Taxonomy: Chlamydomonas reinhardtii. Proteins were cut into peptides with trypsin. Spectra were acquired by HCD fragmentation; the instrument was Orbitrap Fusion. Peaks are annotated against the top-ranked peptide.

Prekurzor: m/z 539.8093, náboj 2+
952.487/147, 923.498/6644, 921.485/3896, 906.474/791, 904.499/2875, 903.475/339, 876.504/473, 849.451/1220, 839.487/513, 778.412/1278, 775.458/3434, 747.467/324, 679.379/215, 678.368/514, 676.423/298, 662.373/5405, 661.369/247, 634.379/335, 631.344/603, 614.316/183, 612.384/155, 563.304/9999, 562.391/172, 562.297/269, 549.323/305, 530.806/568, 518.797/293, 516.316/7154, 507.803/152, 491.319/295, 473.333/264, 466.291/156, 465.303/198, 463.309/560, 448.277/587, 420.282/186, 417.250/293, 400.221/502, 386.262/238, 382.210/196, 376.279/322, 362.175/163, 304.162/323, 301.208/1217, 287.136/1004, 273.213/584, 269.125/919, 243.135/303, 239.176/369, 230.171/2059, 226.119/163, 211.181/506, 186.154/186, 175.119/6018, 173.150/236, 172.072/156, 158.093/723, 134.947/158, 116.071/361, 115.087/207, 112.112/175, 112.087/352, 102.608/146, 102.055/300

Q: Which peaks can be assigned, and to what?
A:
ion	m/z
y1	175.119
y2	304.162
y3	417.250
y4	516.316
y5	631.344
y6	778.412
b1	301.208
b2	448.277
b3	563.304
b4	662.373
b5	775.458
b6	904.499
y1-NH3	158.093
y2-NH3	287.136
y3-NH3	400.221
y5-NH3	614.316
a1	273.213
a2	420.282
a4	634.379
a5	747.467
a6	876.504
p-H2O++	530.806
int(LE)	243.135
int(FDV)	362.175
imm E	102.055
imm R-NH3	112.087
tag ion	230.171

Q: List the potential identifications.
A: {"(+229.16)-AFDVLER": "99%"}